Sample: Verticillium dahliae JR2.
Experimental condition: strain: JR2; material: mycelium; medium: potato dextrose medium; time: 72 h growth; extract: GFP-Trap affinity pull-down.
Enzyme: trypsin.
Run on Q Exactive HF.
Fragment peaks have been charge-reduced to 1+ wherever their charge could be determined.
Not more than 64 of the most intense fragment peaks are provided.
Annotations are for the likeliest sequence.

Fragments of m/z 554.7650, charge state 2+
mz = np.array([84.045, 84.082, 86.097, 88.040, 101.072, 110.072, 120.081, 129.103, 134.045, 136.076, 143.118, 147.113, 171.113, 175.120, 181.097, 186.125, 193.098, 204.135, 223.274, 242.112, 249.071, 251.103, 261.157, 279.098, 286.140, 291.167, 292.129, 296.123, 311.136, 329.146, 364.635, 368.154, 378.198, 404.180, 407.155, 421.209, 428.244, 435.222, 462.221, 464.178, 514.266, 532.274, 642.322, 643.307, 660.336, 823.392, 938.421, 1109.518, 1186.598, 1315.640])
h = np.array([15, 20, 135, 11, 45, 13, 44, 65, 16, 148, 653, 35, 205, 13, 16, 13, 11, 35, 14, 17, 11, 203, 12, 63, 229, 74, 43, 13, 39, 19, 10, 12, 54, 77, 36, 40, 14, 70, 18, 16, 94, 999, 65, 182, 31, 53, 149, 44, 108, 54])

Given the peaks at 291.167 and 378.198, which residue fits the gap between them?
The gap amounts to 87.031; the matching residue is serine (S) at residue mass 87.032.

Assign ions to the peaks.
| m/z | ion |
|---|---|
| 147.113 | y1 +K |
| 204.135 | y2 +G |
| 291.167 | y3 +S |
| 378.198 | y4 +S |
| 435.222 | y5 +G |
| 532.274 | y6 +P |
| 660.336 | y7 +Q |
| 823.392 | y8 +Y |
| 938.421 | y9 +D |
| 171.113 | b2 +GI |
| 286.140 | b3 +D |
| 129.103 | y1-18 |
| 186.125 | y2-18 |
| 514.266 | y6-18 |
| 642.322 | y7-18 |
| 643.307 | y7-17 |
| 143.118 | a2 |
| 242.112 | int PGS |
| 251.103 | int DY-28 |
| 279.098 | int DY |
| 292.129 | int YQ |
| 329.146 | int PGSS |
| 407.155 | int DYQ |
| 84.045 | Q-17 immonium |
| 84.082 | K-17 immonium |
| 86.097 | L/I immonium |
| 88.040 | D immonium |
| 101.072 | Q immonium |
| 136.076 | Y immonium |

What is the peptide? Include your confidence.
- GIDYQPGSSGK	almost certain